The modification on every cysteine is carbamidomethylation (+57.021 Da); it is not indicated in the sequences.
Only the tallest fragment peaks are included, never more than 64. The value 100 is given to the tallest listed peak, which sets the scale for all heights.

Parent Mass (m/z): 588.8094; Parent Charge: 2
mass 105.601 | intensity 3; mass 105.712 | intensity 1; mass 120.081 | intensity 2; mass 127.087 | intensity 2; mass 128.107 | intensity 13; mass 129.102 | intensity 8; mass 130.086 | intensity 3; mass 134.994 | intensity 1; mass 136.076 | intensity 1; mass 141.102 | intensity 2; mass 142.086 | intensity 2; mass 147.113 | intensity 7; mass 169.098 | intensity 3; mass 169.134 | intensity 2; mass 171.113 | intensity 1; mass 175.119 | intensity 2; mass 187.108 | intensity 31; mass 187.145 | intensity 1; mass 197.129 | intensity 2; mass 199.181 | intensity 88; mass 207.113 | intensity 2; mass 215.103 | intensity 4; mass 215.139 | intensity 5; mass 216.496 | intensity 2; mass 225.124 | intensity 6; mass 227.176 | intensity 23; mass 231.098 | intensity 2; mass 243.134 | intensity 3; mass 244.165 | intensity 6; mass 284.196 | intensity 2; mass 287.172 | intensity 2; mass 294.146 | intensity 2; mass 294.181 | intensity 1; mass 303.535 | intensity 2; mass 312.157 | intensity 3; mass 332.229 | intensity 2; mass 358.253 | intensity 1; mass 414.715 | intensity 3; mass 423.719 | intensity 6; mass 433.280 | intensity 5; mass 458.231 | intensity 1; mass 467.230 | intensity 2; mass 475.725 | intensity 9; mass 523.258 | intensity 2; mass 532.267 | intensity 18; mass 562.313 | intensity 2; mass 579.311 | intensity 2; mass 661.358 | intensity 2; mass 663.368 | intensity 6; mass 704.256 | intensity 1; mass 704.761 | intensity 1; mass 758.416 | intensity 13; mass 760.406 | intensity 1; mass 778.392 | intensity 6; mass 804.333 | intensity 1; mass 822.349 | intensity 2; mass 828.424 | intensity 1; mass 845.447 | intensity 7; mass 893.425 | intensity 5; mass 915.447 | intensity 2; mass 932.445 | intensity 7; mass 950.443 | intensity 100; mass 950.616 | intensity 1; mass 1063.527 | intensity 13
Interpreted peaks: {"y1": 147.11, "y3": 332.23, "y4": 433.28, "y6": 663.37, "y7": 778.39, "y8": 893.43, "y9": 950.44, "y9^2": 475.73, "y10": 1063.53, "y10^2": 532.27, "b2": 227.18, "b3": 284.20, "y1-18": 129.10, "y1-17": 130.09, "y10-18^2": 523.26, "a2": 199.18, "int IG": 171.11, "int TE": 231.10, "int TGK": 287.17}
Likeliest peptide: IIGDDTETGKK [0.99]
Precursor mass error: +0.7 ppm
Matched intensity: 66%
Bond coverage: 8 of 10
Cleavage: one end was not made by the enzyme
Residues the ladder does not order: T6-E7, G9-K10

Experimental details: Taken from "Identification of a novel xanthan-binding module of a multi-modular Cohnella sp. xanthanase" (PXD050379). Origin (species): Cohnella sp. Experimental condition: strain: 56 VKM B-36720; genome: JAZDQE000000000; material: culture supernatant (secretome); extract: in-gel tryptic digest. Proteolysis was carried out with trypsin. Fragmentation by HCD; spectra measured on Q Exactive HF.